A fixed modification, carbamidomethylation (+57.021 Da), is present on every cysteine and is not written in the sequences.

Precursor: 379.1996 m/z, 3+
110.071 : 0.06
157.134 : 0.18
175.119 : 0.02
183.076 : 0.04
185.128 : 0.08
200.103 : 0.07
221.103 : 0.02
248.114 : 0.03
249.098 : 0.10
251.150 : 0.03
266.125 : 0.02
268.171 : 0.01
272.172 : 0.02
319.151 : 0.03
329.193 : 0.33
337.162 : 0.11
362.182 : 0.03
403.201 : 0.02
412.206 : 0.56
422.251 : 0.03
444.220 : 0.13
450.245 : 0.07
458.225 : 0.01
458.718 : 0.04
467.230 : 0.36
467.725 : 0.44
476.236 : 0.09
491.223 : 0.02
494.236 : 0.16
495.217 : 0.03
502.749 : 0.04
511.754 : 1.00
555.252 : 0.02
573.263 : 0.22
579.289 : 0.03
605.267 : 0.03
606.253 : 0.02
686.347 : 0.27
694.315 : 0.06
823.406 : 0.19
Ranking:
1) LAQHLEDGPR | 99%
Error: -1.1 ppm | Explained intensity: 87% | Observed mass: 1134.577 Da
Labelled peaks: imm H at 110.071 | a2 at 157.134 | y1 at 175.119 | b2 at 185.128 | int. AQ at 200.103 | int. HL at 251.150 | int. QH at 266.125 | y2 at 272.172 | y3 at 329.193 | int. AQH at 337.162 | y7-H2O^2+ at 403.201 | y7^2+ at 412.206 | a4 at 422.251 | y4 at 444.220 | b4 at 450.245 | y8-H2O^2+ at 467.230 | y8-NH3^2+ at 467.725 | y8^2+ at 476.236 | int. HLED at 495.217 | y9-H2O^2+ at 502.749 | y9^2+ at 511.754 | y5-H2O at 555.252 | y5 at 573.263 | y6 at 686.347 | y7 at 823.406

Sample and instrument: Experimental condition: run type: standard. The peptide ions were fragmented by HCD. Source: synthetic peptides.